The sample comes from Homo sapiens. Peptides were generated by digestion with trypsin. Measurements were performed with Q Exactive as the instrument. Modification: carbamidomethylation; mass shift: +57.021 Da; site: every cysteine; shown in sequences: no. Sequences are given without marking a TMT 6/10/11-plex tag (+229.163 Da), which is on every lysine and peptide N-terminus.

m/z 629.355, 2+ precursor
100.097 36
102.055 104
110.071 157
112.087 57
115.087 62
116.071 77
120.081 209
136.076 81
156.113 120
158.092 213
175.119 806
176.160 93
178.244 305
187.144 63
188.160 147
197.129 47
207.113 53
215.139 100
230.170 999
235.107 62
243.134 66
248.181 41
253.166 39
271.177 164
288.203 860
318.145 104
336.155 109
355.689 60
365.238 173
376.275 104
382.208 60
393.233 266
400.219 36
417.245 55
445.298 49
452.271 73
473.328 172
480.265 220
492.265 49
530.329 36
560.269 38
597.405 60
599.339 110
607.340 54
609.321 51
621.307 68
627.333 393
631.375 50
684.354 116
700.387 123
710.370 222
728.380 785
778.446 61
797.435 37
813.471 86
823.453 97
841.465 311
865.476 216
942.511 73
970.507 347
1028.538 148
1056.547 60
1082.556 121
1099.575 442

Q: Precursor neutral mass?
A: That works out to 1256.695 Da: (m/z − 1.00728) × 2.

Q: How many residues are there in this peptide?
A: The peptide has 8 residues.

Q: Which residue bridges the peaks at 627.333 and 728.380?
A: The interval measures 101.047 and matches threonine (T), residue mass 101.048.

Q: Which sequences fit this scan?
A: YSFTIELR
Probability: 0.99

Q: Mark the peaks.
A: whole tag at 230.17, y2+ at 288.20, y1+ at 175.12, b4+ at 728.38, b3+ at 627.33, b6+ at 970.51, b5+ at 841.47, b1+ at 393.23, b4-H2O+ at 710.37, b2+ at 480.27, y7+ at 865.48, y1-NH3+ at 158.09, immonium F at 120.08, a1+ at 365.24, y2-NH3+ at 271.18, a4+ at 700.39, a3+ at 599.34, SFT internal at 336.16, SFT-H2O internal at 318.15, immonium E at 102.06, TI internal at 215.14, b5-H2O+ at 823.45, a5+ at 813.47, immonium Y at 136.08, a2+ at 452.27, a6+ at 942.51, IE internal at 243.13, TI-CO internal at 187.14, SF internal at 235.11, y6+ at 778.45, immonium R-NH3 at 112.09, y3+ at 417.25, SF-CO internal at 207.11, b3-H2O+ at 609.32, y5+ at 631.38, TI-H2O internal at 197.13, y4+ at 530.33, y3-NH3+ at 400.22

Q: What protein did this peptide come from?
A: Carboxypeptidase B2 (CPB2, Q96IY4), residues 380 to 387.

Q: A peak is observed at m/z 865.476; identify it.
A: The peak at m/z 865.476 is assigned to y7+, which represents the last 7 residues (SFTIELR), charge 1+.